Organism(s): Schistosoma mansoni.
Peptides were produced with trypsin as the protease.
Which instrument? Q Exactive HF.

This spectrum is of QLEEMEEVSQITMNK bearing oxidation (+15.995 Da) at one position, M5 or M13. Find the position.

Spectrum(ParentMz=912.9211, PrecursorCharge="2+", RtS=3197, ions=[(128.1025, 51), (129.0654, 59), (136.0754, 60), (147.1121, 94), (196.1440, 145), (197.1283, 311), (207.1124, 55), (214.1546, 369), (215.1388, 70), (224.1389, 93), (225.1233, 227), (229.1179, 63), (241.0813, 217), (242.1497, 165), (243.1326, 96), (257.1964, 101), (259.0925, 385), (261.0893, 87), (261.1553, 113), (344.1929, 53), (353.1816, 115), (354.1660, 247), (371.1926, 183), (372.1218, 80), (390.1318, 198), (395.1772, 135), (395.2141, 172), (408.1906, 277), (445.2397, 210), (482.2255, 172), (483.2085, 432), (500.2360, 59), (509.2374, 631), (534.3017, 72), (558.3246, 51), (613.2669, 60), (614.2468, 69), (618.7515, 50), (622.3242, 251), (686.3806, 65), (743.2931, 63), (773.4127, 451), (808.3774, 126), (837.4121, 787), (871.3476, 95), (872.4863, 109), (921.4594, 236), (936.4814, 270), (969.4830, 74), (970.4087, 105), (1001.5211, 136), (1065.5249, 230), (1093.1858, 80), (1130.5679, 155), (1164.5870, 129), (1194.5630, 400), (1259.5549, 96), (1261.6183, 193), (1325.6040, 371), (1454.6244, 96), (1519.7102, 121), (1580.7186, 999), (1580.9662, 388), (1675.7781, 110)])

Modification site M13, peptide QLEEMEEVSQITM[+15.9949]NK. The ion evidence from y4 at 509.2374, y7 at 837.4121 and y10 at 1194.5630 matches a modified M13 and not a modification on M5.

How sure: 0.99
Marked peaks: 147.1121 is y1; 197.1283 is IT-H2O internal; 214.1546 is a2; 215.1388 is IT internal; 224.1389 is b2-H2O; 225.1233 is b2-NH3; 229.1179 is EV internal; 241.0813 is EE-H2O internal; 242.1497 is b2; 243.1326 is LE internal; 259.0925 is EE internal; 261.0893 is EM internal; 261.1553 is y2; 344.1929 is y3-CH4SO; 353.1816 is b3-H2O; 354.1660 is b3-NH3; 371.1926 is b3; 372.1218 is EEM-H2O internal; 390.1318 is EEM internal; 408.1906 is y3; 445.2397 is y4-CH4SO; 482.2255 is b4-H2O; 483.2085 is b4-NH3; 500.2360 is b4; 509.2374 is y4; 558.3246 is y5-CH4SO; 613.2669 is b5-H2O; 614.2468 is b5-NH3; 622.3242 is y5; 686.3806 is y6-CH4SO; 743.2931 is b6-NH3; 773.4127 is y7-CH4SO; 837.4121 is y7; 871.3476 is b7-H2O; 872.4863 is y8-CH4SO; 936.4814 is y8; 970.4087 is b8-H2O; 1001.5211 is y9-CH4SO; 1065.5249 is y9; 1130.5679 is y10-CH4SO; 1194.5630 is y10; 1325.6040 is y11